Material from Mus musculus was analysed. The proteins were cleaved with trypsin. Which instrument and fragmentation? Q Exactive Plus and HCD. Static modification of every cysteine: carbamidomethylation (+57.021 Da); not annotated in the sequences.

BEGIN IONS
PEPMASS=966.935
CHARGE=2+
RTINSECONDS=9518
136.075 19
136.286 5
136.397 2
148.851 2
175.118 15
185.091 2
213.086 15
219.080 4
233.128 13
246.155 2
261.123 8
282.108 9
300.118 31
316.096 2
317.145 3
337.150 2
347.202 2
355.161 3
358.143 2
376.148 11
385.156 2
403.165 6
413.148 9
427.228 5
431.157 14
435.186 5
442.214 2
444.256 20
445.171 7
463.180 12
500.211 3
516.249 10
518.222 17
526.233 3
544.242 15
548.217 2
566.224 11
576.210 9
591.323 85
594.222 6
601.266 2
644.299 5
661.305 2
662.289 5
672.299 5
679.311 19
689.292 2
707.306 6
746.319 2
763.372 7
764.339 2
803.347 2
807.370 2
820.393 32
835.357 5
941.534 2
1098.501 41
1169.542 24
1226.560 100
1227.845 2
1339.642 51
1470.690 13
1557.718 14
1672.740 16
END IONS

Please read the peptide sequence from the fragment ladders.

The precursor m/z of 966.935 at charge 2+ translates to a neutral mass of 1931.855 Da.

y ions in order from the C-terminus, measured from water plus a proton (19.018):
y1 175.118: +156.100 = R
y2 246.155: +71.037 = A
y3 347.202: +101.047 = T
y4 444.256: +97.054 = P
y5 591.323: +147.067 = F
y7 763.372: +172.049 = a gap, perhaps D + G
y8 820.393: +57.021 = G
y10 1098.501: +278.108 = a gap, perhaps D + Y, or F + M
y11 1169.542: +71.041 = A
y12 1226.560: +57.018 = G
y13 1339.642: +113.082 = L/I
y14 1470.690: +131.048 = M
y15 1557.718: +87.028 = S
y16 1672.740: +115.022 = D
Step from the last y ion to MH+: 260.12 = a gap, perhaps L/I + M(+15.99), or P + Y

b series, read from the N-terminus, beginning at a proton (1.007):
b2 261.123: +260.116 = a gap, perhaps L/I + M(+15.99), or P + Y
b3 376.148: +115.025 = D
b4 463.180: +87.032 = S
b5 594.222: +131.042 = M
b6 707.306: +113.084 = L/I
b(n) 835.357: +128.051 = a gap, perhaps Q, or A + G

So far the sequence reads [260.116 Da]DSMLGA[278.108 Da]G[172.049 Da]FPTAR, with masses in place of the unread parts. L is written for L/I.

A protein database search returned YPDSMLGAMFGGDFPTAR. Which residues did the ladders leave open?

260.116 = YP (calculated 260.116)
278.108 = MF (calculated 278.109)
172.049 = GD (calculated 172.048)
The whole peptide comes to 1931.855 Da, against 1931.855 measured.

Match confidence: very strong
Fragment assignments:
ion	m/z
y12	1226.560
y5	591.323
y13	1339.642
y10	1098.501
y8	820.393
internal-PDS	300.118
y11	1169.542
y4	444.256
Imm-Y	136.075
a6	679.311
y16	1672.740
y1	175.118
internal-PDSML	544.242
internal-PD	213.086
internal-PDSM	431.157
y15	1557.718
y14	1470.690
a2	233.128
b4	463.180
a5	566.224
b3	376.148
internal-PDS-H2O	282.108
b5-H2O	576.210
b2	261.123
b4-H2O	445.171
y7	763.372
b5	594.222
b6	707.306
b8	835.357
y4-NH3	427.228
a4	435.186
internal-SM	219.080
a8	807.370
b6-H2O	689.292
y2	246.155
b3-H2O	358.143
b7-H2O	746.319
internal-PD-CO	185.091
internal-PDSMLG	601.266
y3	347.202